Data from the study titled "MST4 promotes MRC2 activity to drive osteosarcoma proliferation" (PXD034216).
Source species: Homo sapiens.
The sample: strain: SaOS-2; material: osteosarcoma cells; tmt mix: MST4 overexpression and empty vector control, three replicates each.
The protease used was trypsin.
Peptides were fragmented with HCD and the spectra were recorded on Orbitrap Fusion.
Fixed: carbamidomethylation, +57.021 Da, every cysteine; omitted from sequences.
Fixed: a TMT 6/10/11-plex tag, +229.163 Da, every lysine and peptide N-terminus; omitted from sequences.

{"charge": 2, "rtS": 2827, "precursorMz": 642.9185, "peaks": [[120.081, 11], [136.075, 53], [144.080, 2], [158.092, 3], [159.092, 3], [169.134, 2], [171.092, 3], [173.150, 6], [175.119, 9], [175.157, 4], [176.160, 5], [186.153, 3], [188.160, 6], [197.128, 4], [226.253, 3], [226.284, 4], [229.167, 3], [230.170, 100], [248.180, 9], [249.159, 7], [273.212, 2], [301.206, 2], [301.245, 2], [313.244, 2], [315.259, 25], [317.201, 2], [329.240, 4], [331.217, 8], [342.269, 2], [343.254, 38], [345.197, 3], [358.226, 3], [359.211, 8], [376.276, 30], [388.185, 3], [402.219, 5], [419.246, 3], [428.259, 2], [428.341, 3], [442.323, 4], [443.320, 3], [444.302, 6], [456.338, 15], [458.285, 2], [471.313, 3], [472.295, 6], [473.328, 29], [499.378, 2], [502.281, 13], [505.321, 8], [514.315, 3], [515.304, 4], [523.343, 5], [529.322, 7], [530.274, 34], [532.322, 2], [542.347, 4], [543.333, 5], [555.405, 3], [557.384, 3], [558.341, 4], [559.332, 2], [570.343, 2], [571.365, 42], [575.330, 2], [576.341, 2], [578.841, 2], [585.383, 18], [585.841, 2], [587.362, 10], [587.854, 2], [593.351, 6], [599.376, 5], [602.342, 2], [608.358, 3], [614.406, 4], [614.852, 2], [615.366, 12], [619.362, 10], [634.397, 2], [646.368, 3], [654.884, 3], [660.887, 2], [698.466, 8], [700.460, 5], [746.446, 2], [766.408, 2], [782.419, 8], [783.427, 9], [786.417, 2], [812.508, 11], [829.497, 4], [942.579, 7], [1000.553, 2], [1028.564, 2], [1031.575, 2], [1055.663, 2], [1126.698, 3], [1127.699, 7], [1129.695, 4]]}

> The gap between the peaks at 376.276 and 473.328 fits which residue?
A gap of 97.052 fits proline (P), residue mass 97.053.

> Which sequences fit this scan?
1. ILEINPK: 98%

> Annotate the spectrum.
whole tag 230.170
a1+ 315.259
b1+ 343.254
y1+ 376.276
a2+ 428.341
b2+ 456.338
y2+ 473.328
a3+ 557.384
y3-NH3+ 570.343
b3+ 585.383
b4+ 698.466
y4+ 700.460
b5+ 812.508
y5+ 829.497
y6+ 942.579